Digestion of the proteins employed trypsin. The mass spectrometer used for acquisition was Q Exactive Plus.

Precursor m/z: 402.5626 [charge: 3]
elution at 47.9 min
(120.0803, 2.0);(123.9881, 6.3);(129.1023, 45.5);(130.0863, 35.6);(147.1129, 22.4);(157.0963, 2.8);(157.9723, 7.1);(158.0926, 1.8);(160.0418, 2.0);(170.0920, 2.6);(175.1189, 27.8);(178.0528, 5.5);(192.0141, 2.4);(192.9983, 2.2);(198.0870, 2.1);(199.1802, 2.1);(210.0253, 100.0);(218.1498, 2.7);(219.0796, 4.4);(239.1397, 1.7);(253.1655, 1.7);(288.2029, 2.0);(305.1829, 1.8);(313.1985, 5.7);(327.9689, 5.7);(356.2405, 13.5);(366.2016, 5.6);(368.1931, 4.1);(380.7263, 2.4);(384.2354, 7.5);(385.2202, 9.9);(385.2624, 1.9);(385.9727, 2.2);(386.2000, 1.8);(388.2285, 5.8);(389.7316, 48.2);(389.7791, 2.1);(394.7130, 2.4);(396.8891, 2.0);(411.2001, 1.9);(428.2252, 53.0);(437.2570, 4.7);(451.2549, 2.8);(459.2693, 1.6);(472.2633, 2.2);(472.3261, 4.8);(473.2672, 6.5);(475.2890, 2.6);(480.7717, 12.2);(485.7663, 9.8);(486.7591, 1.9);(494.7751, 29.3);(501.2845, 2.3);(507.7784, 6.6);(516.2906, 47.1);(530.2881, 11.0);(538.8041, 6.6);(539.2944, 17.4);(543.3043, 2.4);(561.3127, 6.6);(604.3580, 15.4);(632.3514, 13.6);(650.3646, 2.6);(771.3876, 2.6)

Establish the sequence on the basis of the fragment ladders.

Precursor m/z 402.5626, charge 3+, neutral mass 1204.666 Da.

Start at 19.018 (water plus a proton) and follow the y series from the C-terminus:
y1 147.1129: +128.0951 = K
y2 218.1498: +71.0369 = A
y3 305.1829: +87.0331 = S
y5 475.2890: +170.1061 = a gap that fits A + V, or G + L/I (order open)
Gap between the last y ion and the whole peptide (MH+): 730.38 = unidentified residues

The b series goes from the N-terminus, and its starting value is a proton (1.007):
b 157.0963: +156.0890 = a gap that fits R, or G + V (order open)
b 313.1985: +156.1022 = R
b 428.2252: +115.0267 = D

Joining the ladders at b 428.2252 and y 475.2890: 303.17 = a gap that fits F + R (order open)

What the steps support is [gap 156.0890]RD[gap 303.17][gap 170.1061]SAK; they leave the rest open.

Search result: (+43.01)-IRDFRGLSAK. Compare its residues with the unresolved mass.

(+43.01)-I weighs 156.090, for the gap of 156.0890.
FR weighs 303.170, for the gap of 303.17.
GL weighs 170.106, for the gap of 170.1061.
Peptide mass: 1204.668 Da (calculated).

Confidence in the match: fairly confident, 90%
Identified fragments: F immonium at 120.0803; a1 at 129.1023; y1-NH3 at 130.0863; y1 at 147.1129; b1 at 157.0963; y2 at 218.1498; y3 at 305.1829; b2 at 313.1985; b5^2 at 366.2016; y7-H2O^2 at 380.7263; b6-NH3^2 at 386.2000; y7^2 at 389.7316; b6^2 at 394.7130; prec-NH3^3 at 396.8891; b3-NH3 at 411.2001; b3 at 428.2252; b7^2 at 451.2549; y5 at 475.2890; b8-H2O^2 at 485.7663; b8^2 at 494.7751; y9-H2O^2 at 516.2906; b9^2 at 530.2881; b6-NH3 at 771.3876